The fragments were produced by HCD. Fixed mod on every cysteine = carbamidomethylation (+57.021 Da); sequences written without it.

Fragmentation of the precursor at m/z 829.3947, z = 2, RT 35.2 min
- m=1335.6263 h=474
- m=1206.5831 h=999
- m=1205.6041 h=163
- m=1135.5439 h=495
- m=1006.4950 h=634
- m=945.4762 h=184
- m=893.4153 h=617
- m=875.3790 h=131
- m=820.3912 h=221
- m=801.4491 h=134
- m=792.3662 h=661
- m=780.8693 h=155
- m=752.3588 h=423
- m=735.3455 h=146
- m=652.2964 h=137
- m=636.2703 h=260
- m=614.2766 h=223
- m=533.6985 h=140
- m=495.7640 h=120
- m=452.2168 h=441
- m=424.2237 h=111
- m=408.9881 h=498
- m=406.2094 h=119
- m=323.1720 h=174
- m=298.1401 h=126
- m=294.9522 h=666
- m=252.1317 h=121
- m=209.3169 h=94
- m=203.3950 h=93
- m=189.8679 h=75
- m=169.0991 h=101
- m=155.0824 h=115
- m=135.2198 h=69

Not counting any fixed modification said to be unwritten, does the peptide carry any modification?
No modification to report.

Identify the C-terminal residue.
It is arginine (R).

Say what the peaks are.
735.3455 → y6
792.3662 → y7
893.4153 → y8
1006.4950 → y9
1135.5439 → y10
1206.5831 → y11
1335.6263 → y12
752.3588 → y14^2+
780.8693 → y15^2+
155.0824 → b2
252.1317 → b3
323.1720 → b4
452.2168 → b5
652.2964 → b7
424.2237 → a5
820.3912 → precursor-H2O^2+
169.0991 → int(PA)
298.1401 → int(PAE)

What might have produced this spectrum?
PGPAEAELTGGSEWTR (prob. 0.99)

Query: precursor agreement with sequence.
The deviation from the calculated m/z of 829.3945 is +0.3 ppm.

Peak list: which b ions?
b2, b3, b4, b5 and b7.

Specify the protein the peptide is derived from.
5-hydroxytryptamine receptor 3E (HTR3E, A5X5Y0), residues 393 to 408.

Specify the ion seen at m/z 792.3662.
At m/z 792.3662 the ion is y7, which denotes the last 7 residues (GGSEWTR), charge 1+.